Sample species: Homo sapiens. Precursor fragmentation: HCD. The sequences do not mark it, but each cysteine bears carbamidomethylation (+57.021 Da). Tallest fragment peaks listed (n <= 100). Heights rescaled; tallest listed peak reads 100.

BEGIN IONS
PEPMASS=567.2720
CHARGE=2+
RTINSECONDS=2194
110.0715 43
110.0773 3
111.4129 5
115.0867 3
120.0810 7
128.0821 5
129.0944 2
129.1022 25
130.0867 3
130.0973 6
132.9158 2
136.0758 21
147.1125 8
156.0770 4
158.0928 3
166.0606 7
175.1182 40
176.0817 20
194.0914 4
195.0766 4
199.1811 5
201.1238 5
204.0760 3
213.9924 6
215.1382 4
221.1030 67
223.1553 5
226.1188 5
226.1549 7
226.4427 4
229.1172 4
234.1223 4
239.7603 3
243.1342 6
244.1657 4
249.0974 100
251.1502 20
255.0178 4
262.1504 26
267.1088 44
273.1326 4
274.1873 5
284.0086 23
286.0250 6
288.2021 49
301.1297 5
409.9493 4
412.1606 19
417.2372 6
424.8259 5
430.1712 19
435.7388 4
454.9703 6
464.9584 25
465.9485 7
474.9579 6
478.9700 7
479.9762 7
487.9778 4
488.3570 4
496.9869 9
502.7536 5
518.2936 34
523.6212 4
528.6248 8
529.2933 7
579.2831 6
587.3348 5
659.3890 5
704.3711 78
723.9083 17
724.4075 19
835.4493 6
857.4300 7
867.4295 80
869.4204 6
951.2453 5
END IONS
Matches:
1. EHYWTELR (prob. 99%)
Molecular formula: C52H72N14O15
Calculated monoisotopic mass: 1132.5302 Da
Precursor mass error: -0.6 ppm
Matched intensity: 52%
Cleavages seen: 6 of 7
Organism: Homo sapiens
Order not fixed by the main ion series: T5-E6
Assignments: 175.1182 y1, 288.2021 y2, 518.2936 y4, 704.3711 y5, 867.4295 y6, 502.7536 y7++, 267.1088 b2, 430.1712 b3, 158.0928 y1-NH3, 249.0974 b2-H2O, 412.1606 b3-H2O, 215.1382 internal EL-CO, 243.1342 internal EL, 273.1326 internal HY-CO, 301.1297 internal HY, 110.0715 imm(H), 136.0758 imm(Y)